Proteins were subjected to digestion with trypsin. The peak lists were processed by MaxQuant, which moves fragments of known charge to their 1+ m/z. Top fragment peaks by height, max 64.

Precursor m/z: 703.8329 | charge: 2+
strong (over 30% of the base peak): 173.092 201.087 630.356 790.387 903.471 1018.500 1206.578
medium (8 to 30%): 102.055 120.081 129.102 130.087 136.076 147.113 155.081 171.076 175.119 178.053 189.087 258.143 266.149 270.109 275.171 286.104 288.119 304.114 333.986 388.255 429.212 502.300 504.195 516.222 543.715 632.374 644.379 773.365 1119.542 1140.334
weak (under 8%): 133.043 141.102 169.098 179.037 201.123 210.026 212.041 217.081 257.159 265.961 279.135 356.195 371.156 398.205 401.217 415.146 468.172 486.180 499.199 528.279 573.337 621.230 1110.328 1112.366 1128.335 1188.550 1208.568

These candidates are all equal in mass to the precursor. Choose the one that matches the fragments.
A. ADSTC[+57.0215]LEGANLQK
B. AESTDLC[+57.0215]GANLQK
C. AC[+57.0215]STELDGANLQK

Best fit: B

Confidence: almost certain
Identified fragments: {"y_7": 790.387, "b_2": 201.087, "y_6": 630.356, "a_2": 173.092, "y_9": 1018.500, "y_8": 903.471, "y_11": 1206.578, "y_1": 147.113, "y_10": 1119.542, "y_4": 502.300, "internal-STD": 304.114, "y_1-H2O": 129.102, "internal-STD-H2O": 286.104, "y_2-NH3": 258.143, "y_3": 388.255, "y_7-NH3": 773.365, "immonium E": 102.055, "internal-ST-H2O": 171.076, "b_3": 288.119, "y_2": 275.171, "y_1-NH3": 130.087, "b_5": 504.195, "b_3-H2O": 270.109, "internal-ST": 189.087, "b_5-H2O": 486.180, "internal-ES": 217.081, "internal-NLQ": 356.195, "b_4-H2O": 371.156, "y_2-H2O": 257.159, "y_5": 573.337, "immonium C(cam)": 133.043}